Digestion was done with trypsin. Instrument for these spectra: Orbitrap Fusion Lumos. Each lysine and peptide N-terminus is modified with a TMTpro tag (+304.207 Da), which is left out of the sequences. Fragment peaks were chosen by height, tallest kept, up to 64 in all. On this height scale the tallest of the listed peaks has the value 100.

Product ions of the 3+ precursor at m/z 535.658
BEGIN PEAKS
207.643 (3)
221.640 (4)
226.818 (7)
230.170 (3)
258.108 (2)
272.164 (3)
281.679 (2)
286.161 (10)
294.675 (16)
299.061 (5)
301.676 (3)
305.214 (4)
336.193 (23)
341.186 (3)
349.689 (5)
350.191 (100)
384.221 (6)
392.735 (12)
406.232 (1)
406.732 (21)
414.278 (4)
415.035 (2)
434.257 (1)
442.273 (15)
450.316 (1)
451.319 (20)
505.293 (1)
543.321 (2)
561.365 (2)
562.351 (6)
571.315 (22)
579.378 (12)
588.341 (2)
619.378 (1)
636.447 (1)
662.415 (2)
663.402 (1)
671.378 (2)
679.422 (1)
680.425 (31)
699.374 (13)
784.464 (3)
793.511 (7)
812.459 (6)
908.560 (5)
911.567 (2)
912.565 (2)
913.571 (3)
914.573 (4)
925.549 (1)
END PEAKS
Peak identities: y1 +K = 451.32, y2 +Q = 579.38, y3 +T = 680.43, y4 +I = 793.51, b1 +H = 442.27, b1²⁺ = 221.64, b2 +E = 571.32, b2²⁺ = 286.16, b3 +Q = 699.37, b3²⁺ = 350.19, b4 +L = 812.46, b4²⁺ = 406.73, b5 +I = 925.55, y2-H2O = 561.37, y2-NH3 = 562.35, y2-NH3²⁺ = 281.68, y3-H2O = 662.42, y3-NH3 = 663.40, b3-H2O²⁺ = 341.19, a1 = 414.28, a2 = 543.32, a3 = 671.38, a4 = 784.46, int(EQ) = 258.11, intact tag = 305.21
Possible sequences:
- HEQLITQK (0.99)
Chemical formula: C59[13C]14H123N15[15N]4O20
Explained intensity: 72%
Cleavages seen: 7 of 7
Precursor neutral mass: 1603.952 Da
Order taken from the database: none